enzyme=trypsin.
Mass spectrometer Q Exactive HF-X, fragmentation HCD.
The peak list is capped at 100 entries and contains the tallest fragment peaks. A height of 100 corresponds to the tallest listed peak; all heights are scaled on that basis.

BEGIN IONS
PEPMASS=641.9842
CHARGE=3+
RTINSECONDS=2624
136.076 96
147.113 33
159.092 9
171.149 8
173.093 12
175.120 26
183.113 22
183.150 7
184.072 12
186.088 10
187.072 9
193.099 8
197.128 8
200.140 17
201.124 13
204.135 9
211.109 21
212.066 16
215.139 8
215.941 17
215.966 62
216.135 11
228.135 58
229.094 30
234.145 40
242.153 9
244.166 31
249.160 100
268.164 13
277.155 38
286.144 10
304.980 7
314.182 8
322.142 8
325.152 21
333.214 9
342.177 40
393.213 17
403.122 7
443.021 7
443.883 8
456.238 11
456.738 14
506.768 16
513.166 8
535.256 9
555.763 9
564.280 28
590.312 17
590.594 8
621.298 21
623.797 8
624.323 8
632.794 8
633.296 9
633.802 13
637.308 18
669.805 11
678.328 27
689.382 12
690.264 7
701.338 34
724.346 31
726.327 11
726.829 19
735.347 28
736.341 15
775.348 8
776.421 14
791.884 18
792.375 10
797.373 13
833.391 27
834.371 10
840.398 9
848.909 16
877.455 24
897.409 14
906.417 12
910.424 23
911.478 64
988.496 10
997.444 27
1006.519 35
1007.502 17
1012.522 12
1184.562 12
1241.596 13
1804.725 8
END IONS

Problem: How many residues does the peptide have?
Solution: Residue count: 18.

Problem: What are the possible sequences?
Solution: INNLNNGGDTPLHC(cam)AVSK (99%)

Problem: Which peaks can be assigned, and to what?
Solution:
  147.11 y1
  200.14 a2
  211.11 b2-NH3
  216.14 y2-H2O
  228.14 b2
  229.09 int(NGG)
  234.15 y2
  314.18 a3
  325.15 b3-NH3
  333.21 y3
  342.18 b3
  456.24 y8^2
  506.77 y9^2
  555.76 y10-NH3^2
  564.28 y5
  621.30 y12^2
  669.81 y13-NH3^2
  678.33 y13^2
  701.34 y6
  726.33 y14-H2O^2
  726.83 y14-NH3^2
  735.35 y14^2
  791.88 y15^2
  840.40 y16-NH3^2
  848.91 y16^2
  897.41 y17-NH3^2
  911.48 y8
  1012.52 y9
  1184.56 y11
  1241.60 y12